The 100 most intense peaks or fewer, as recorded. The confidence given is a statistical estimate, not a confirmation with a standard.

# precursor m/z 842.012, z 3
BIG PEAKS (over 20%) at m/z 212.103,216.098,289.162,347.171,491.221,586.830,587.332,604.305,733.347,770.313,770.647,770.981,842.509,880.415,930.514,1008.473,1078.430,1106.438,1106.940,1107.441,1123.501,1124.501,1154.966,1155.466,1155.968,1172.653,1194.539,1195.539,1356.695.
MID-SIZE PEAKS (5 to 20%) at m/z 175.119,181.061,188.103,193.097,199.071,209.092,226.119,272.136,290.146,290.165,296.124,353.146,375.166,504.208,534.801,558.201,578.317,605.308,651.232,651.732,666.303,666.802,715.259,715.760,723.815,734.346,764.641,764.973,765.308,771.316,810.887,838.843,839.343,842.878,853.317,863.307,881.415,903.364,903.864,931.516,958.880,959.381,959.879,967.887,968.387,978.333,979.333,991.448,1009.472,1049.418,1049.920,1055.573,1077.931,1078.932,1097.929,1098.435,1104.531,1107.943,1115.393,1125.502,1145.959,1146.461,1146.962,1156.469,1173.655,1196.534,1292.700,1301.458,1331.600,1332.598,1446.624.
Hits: {"TNPGGYQ(deam)EDDDHADQFEISDNR": "confident"}
Modifications: deamidation on Q7; Chemical formula: C103H146N30O45; Monoisotopic mass: 2523.0058 Da; Share of listed intensity explained: 72%; Cleavages seen: 18 of 21; Protein: Biotin and thiamin synthesis associated (Cthe_0654, A3DD60); Residues: 332-353; Organism: Acetivibrio thermocellus; Order taken from the database: T1-N2, S19-D20
Peak identities:
ion	m/z
y2	289.16
b2	216.10
y20++ isotope	1155.47
y20+++ isotope	770.65
y20+++	770.31
y20++	1154.97
y20+++ 2nd isotope	770.98
y19++ isotope	1106.94
y19++	1106.44
y20++ 2nd isotope	1155.97
y4	491.22
y9	1123.50
y19++ 2nd isotope	1107.44
y10	1194.54
y5	604.31
internal NP	212.10
y9 isotope	1124.50
y7	880.42
y6	733.35
y10 isotope	1195.54
y18++ isotope	1078.43
y8	1008.47
y18++	1077.93
y1	175.12
y8 isotope	1009.47
y16++ isotope	968.39
y20+++ 3rd isotope	771.32
y18++ 2nd isotope	1078.93
y16++	967.89
y11	1331.60
y20++ 3rd isotope	1156.47
y7 isotope	881.42
y20-NH3++	1146.46
b2-NH3	199.07
y15++ isotope	903.86
y11 isotope	1332.60
y19++ 3rd isotope	1107.94
internal PGGY	375.17
b4-NH3	353.15
y17++ isotope	1049.92
y16-H2O++ isotope	959.38
y2-NH3	272.14
y2 isotope	290.17
y17++	1049.42
internal PGGYQ(deam)	504.21
y11++ isotope	666.80
y16-H2O++	958.88
y15++	903.36
y11++	666.30
y19-NH3++	1097.93
y8-NH3	991.45
a2	188.10
y6 isotope	734.35
y10 2nd isotope	1196.53
y16-H2O++ 2nd isotope	959.88
b3-NH3	296.12
y14++ isotope	839.34
y14++	838.84
y12++	723.82
y9 2nd isotope	1125.50
y20-H2O++	1145.96
y20-NH3++ isotope	1146.96
y19-NH3++ isotope	1098.44
y5 isotope	605.31
y12	1446.62

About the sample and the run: Sample details: organism: SEM1b microbial consortium (Ruminiclostridium thermocellum, Coprothermobacter proteolyticus, Methanothermobacter thermautotrophicus and others); material: cells from culture; medium: spruce cellulose medium; time: 23 h. The sample was digested using trypsin. Acquired on Q Exactive with HCD.